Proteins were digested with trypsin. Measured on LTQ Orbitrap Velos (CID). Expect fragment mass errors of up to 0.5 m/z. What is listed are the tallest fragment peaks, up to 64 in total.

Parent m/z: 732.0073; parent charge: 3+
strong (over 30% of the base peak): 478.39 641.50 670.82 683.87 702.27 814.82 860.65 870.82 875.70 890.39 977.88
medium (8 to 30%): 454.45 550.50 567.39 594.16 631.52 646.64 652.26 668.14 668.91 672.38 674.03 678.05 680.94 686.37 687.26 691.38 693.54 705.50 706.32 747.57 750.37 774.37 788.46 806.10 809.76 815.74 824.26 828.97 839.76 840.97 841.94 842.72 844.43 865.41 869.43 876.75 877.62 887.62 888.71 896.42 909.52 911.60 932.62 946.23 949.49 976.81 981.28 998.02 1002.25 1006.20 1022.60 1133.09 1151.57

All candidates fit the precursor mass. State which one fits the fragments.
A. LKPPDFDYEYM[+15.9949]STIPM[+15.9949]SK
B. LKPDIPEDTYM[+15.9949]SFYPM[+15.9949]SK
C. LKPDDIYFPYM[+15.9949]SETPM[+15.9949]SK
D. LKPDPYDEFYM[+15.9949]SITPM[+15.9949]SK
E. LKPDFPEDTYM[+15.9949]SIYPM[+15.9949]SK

LKPDIPEDTYM[+15.9949]SFYPM[+15.9949]SK, listed as B.

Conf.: near certain, 99%
Fragment matches: {"b4": 454.45, "y4": 478.39, "b5-NH3": 550.50, "b5": 567.39, "y5": 641.50, "y6": 788.46, "y13(2+)": 814.82, "y14(2+)": 870.82, "y7": 875.70, "b16(2+)": 981.28, "y8": 1022.60}